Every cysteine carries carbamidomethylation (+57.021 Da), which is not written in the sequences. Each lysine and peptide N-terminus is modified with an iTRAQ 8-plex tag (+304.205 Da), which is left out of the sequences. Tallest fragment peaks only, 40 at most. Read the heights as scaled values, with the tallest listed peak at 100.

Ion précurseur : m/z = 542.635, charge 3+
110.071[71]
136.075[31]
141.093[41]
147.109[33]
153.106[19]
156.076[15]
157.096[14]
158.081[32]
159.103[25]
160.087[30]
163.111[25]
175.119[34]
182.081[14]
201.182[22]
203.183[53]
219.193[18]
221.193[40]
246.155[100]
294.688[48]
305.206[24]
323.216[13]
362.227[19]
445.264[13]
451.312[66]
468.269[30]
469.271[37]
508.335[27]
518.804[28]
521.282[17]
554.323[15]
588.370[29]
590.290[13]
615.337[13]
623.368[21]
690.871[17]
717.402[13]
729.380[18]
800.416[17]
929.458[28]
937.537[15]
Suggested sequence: RYLAEVATGDAR
Certainty: 65%
Alternatives: none close
Matched peaks: imm(Y) at 136.075, y_1 at 175.119, y_2 at 246.155, b_5²⁺ at 469.271, b_6²⁺ at 518.804, b_7²⁺ at 554.323, y_6 at 590.290, b_10²⁺ at 690.871, b_5 at 937.537

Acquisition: Taxon: Penaeus vannamei. The sample: material: hepatopancreas; treatment: white spot syndrome virus infection; time: 12 h post infection. Digestion enzyme: trypsin. MS/MS acquired on Q Exactive HF.